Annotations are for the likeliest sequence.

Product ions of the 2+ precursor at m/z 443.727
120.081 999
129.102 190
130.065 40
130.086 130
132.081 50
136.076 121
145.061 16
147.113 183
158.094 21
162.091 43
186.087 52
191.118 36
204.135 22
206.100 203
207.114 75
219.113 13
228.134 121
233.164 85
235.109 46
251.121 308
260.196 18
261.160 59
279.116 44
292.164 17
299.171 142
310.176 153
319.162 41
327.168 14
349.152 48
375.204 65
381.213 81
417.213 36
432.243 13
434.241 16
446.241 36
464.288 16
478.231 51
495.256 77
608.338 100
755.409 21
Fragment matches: y1 = 147.113, y2 = 310.176, y3 = 381.213, y4 = 495.256, y5 = 608.338, y6 = 755.409, b2 = 279.116, y1-H2O = 129.102, y1-NH3 = 130.086, y2-H2O = 292.164, y4-NH3 = 478.231, a2 = 251.121, internal-NA-CO = 158.094, internal-NA = 186.087, internal-AY-CO = 207.114, internal-LN = 228.134, internal-FL-CO = 233.164, internal-AY = 235.109, internal-FL = 261.160, internal-LNA = 299.171, internal-NAY = 349.152, internal-FLN = 375.204, internal-FLNA = 446.241, immonium F = 120.081, immonium Y = 136.076
Assignment: MFLNAYK (50%) or MFINAYK (50%)
The I/L forms fit the peaks equally well.
Measured neutral mass: 885.439 Da

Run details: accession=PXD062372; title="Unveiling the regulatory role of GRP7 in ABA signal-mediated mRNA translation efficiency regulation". organism=Arabidopsis thaliana. The study examines how abscisic acid signalling regulates mRNA translation efficiency in Arabidopsis through the RNA-binding proteins GRP7 and GRP8. In this proteomics part, FLAG-tagged ribosomal protein eL18 was immunoprecipitated from transgenic seedlings to identify ribosome-associated proteins, with wild-type Col-0 seedlings as the negative control. Sample details: material: seedlings, 3 days old; strain: Col-0; genotype: pACTIN2::FLAG-eL18y transgenic; extract: anti-FLAG immunoprecipitate; method: in-gel digest, nanoLC-MS/MS Q Exactive. Proteins were digested with trypsin. Fragmentation method: HCD.